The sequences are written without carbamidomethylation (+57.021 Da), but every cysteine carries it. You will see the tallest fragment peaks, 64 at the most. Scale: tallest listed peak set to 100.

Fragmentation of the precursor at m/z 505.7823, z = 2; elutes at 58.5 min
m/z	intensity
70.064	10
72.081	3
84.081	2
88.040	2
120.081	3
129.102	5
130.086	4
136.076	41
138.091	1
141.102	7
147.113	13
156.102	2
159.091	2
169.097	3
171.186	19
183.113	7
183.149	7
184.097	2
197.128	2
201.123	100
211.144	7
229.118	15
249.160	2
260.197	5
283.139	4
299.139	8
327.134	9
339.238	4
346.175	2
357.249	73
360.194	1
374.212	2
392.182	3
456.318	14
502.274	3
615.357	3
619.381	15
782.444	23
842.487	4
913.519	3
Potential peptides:
* DLYYVPLK, very strong, 99%
PTMs: none
Chemical formula: C50H75N9O13
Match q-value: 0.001
Protein: Dipeptidyl-peptidase V (SMACR_04565, A0A8S9A5Q7)
Protein positions: 280-287
Taxon: Sordaria macrospora
Peptide ends: one end was not made by the enzyme
Identified fragments: 70.06 -> immonium P | 72.08 -> immonium V | 84.08 -> immonium K-NH3 | 88.04 -> a1 | 129.10 -> y1-H2O | 130.09 -> y1-NH3 | 136.08 -> immonium Y | 147.11 -> y1 | 183.15 -> internal-PL-CO | 197.13 -> internal-VP | 201.12 -> a2 | 211.14 -> internal-PL | 229.12 -> b2 | 260.20 -> y2 | 299.14 -> internal-YY-CO | 327.13 -> internal-YY | 339.24 -> y3-H2O | 357.25 -> y3 | 360.19 -> internal-YVP | 392.18 -> b3 | 456.32 -> y4 | 619.38 -> y5 | 782.44 -> y6

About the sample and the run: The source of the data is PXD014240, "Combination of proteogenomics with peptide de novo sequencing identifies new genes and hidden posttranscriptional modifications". The origin of the sample is Sordaria macrospora. Peptides were generated by digestion with trypsin.